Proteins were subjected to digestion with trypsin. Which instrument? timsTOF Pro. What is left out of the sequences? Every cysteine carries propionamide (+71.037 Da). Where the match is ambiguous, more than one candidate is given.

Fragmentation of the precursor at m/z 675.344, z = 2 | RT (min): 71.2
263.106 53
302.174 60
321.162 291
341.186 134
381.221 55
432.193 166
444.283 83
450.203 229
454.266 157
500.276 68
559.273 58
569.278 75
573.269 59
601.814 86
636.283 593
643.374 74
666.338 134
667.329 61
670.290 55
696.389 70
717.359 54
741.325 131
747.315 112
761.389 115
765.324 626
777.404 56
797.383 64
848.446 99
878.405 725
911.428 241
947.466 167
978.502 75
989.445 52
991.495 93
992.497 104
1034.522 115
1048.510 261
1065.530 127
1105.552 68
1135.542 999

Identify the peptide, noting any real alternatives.
TLSGLLEWECK (confident)

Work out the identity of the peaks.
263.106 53 n/a
302.174 60 b3
321.162 291 y2
341.186 134 b4-H2O
381.221 55 n/a
432.193 166 y3-H2O
444.283 83 n/a
450.203 229 y3
454.266 157 b5-H2O
500.276 68 n/a
559.273 58 y9-H2O^2
569.278 75 n/a
573.269 59 n/a
601.814 86 n/a
636.283 593 y4
643.374 74 n/a
666.338 134 prec-H2O^2
667.329 61 n/a
670.290 55 n/a
696.389 70 b7-H2O
717.359 54 n/a
741.325 131 n/a
747.315 112 y5-H2O
761.389 115 n/a
765.324 626 y5
777.404 56 n/a
797.383 64 n/a
848.446 99 n/a
878.405 725 y6
911.428 241 n/a
947.466 167 n/a
978.502 75 n/a
989.445 52 n/a
991.495 93 y7
992.497 104 y7 iso1
1034.522 115 n/a
1048.510 261 y8
1065.530 127 n/a
1105.552 68 n/a
1135.542 999 y9

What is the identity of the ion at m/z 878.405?
m/z 878.405 is y6: the last 6 residues (LEWECK), charge 1+.

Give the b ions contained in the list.
b3.